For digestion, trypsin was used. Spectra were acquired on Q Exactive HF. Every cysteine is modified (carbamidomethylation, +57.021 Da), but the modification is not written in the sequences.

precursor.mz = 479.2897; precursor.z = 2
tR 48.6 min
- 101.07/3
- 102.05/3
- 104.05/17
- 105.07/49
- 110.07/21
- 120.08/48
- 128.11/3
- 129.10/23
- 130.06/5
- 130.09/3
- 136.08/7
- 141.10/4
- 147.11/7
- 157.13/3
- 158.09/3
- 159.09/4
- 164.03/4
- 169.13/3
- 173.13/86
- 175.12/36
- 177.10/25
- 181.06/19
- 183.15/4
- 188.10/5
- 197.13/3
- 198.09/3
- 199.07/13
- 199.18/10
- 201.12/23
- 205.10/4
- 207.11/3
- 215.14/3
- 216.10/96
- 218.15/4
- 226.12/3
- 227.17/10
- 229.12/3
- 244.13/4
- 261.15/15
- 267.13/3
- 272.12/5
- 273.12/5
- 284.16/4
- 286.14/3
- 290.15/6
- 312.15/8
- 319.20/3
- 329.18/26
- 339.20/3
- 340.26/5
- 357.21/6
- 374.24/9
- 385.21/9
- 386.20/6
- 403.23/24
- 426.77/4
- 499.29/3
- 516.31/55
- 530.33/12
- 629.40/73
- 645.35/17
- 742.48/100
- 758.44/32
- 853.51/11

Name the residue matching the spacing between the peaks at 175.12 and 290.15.
Between the peaks lies a gap of 115.03, matching aspartate (D), for which the residue mass is 115.03.

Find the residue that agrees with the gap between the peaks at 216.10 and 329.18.
The step is 113.08; leucine or isoleucine (L/I) has residue mass 113.08 and matches it.

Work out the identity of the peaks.
175.12 = y1 | 290.15 = y2 | 403.23 = y3 | 516.31 = y4 | 629.40 = y5 | 742.48 = y6 | 216.10 = b2 | 329.18 = b3 | 158.09 = y1-NH3 | 273.12 = y2-NH3 | 386.20 = y3-NH3 | 499.29 = y4-NH3 | 853.51 = y7-NH3 | 426.77 = y7-H2O++ | 198.09 = b2-H2O | 199.07 = b2-NH3 | 312.15 = b3-NH3 | 188.10 = a2 | 199.18 = int(LL-CO) | 201.12 = int(LD-CO) | 227.17 = int(LL) | 229.12 = int(LD) | 340.26 = int(LLL) | 101.07 = immonium Q

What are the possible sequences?
- SQLLLLDR: very strong, 99%

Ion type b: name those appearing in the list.
b2 and b3.